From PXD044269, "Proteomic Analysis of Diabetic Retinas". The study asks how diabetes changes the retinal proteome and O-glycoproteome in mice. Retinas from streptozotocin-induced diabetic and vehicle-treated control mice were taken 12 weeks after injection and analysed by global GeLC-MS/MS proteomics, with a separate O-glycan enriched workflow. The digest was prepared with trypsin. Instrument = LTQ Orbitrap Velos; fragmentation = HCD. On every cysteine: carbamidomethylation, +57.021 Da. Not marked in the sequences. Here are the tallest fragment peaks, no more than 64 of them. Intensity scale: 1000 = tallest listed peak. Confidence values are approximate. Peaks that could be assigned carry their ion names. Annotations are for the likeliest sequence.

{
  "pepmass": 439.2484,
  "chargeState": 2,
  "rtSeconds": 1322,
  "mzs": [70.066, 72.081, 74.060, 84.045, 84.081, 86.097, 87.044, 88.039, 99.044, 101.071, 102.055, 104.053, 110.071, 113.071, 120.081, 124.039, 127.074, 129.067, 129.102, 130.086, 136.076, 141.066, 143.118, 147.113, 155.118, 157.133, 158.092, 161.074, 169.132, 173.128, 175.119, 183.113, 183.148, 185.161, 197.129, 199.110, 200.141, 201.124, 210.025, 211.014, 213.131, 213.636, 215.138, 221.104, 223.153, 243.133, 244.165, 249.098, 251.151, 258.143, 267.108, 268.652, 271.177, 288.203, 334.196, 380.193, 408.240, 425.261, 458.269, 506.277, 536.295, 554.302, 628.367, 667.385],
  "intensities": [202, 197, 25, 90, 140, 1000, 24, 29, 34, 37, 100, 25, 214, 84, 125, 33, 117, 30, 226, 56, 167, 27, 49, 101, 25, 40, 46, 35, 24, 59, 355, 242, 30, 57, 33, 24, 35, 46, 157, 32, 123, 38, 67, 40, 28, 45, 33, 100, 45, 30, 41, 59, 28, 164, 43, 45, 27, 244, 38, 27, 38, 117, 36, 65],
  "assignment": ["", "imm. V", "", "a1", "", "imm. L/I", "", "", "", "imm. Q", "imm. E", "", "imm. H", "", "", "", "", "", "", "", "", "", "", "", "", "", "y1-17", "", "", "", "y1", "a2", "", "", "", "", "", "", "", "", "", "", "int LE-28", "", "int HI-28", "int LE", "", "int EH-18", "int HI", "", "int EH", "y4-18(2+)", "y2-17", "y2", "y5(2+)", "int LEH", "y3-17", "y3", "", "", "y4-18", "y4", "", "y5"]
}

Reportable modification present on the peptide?
Yes, it bears cyclisation to pyroglutamate on the N-terminus.

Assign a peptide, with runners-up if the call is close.
1. [Gln->pyro-Glu]-QVLEHIR - secure, 99%

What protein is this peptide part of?
Ribosomal protein S6 kinase alpha-5 (Rps6ka5, Q8C050), residues 102 to 108.

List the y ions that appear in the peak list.
y1, y2, y3, y4 and y5.